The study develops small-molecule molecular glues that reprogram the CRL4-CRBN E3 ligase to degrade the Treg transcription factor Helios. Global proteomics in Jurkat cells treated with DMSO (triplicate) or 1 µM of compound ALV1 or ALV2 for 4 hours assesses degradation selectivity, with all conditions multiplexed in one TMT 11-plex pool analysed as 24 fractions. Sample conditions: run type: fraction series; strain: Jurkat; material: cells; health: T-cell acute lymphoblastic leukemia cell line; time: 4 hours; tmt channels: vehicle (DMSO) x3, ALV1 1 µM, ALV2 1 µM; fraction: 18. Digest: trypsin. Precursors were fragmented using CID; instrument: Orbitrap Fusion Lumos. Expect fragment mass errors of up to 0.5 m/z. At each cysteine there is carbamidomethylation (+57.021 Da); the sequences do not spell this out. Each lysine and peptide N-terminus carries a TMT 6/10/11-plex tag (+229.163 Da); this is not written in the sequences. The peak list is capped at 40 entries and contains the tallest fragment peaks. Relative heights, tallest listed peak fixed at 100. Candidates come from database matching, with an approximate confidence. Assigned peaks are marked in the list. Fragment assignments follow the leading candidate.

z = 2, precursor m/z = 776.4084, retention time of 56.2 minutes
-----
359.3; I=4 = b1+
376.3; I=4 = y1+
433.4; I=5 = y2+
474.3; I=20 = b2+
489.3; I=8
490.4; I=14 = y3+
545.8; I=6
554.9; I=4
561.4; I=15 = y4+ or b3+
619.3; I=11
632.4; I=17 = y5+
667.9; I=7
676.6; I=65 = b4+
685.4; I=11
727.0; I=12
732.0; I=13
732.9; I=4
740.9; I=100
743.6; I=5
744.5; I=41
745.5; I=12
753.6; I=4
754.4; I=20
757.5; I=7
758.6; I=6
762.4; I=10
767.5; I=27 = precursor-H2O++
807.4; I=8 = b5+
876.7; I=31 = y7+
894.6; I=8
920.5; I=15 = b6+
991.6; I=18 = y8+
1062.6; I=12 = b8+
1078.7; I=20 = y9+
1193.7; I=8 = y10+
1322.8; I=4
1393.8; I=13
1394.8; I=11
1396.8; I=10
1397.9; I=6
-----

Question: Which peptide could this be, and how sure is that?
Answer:
1. EDSDMLAAGGK, 99%